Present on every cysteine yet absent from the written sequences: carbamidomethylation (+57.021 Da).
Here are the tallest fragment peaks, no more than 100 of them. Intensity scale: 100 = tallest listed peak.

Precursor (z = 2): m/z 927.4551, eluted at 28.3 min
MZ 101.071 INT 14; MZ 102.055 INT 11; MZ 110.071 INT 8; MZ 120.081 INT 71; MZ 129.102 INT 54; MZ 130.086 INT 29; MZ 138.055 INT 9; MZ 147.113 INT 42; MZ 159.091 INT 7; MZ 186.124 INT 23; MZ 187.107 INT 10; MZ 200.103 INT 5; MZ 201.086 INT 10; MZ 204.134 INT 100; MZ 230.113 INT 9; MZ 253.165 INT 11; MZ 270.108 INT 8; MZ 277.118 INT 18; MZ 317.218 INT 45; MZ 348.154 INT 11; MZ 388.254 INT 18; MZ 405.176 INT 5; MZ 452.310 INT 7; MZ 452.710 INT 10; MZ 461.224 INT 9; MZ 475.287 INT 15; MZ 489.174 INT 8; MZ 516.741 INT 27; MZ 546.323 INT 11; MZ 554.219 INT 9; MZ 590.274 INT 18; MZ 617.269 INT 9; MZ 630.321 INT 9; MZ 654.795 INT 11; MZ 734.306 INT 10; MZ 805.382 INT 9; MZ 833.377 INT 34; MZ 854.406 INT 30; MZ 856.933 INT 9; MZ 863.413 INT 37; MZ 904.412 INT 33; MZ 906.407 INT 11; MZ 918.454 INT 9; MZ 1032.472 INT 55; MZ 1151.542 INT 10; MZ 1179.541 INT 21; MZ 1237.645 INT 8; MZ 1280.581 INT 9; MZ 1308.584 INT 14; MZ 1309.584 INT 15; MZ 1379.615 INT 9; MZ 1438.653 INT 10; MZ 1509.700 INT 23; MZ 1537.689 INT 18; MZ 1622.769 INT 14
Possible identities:
1. (+26.02)-DSGREYVAQFEASALGK 0.45
Precursor neutral mass: 1852.896 Da
Explained peaks: imm. Q = 101.071; imm. E = 102.055; imm. F = 120.081; y_1-H2O = 129.102; y_1-NH3 = 130.086; y_1 = 147.113; y_2-H2O = 186.124; y_2-NH3 = 187.107; internal AQ = 200.103; a_2 = 201.086; y_2 = 204.134; internal ASA = 230.113; internal FE = 277.118; y_3 = 317.218; internal FEA = 348.154; y_4 = 388.254; internal QFE = 405.176; b_8^2 = 452.710; y_5 = 475.287; b_9^2 = 516.741; y_6 = 546.323; b_5-NH3 = 554.219; b_10^2 = 590.274; b_11^2 = 654.795; b_6 = 734.306; a_7 = 805.382; b_7 = 833.377; b_16^2 = 854.406; y_16^2 = 856.933; b_8 = 904.412; prec-H2O^2 = 918.454; b_9 = 1032.472; a_10 = 1151.542; b_10 = 1179.541; a_11 = 1280.581; b_11 = 1308.584; b_11 M+1 = 1309.584; b_12 = 1379.615; a_14 = 1509.700; b_14 = 1537.689

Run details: The sample analysed here came from Equus caballus. The proteins underwent trypsin digestion. The mass spectrometer was Q Exactive.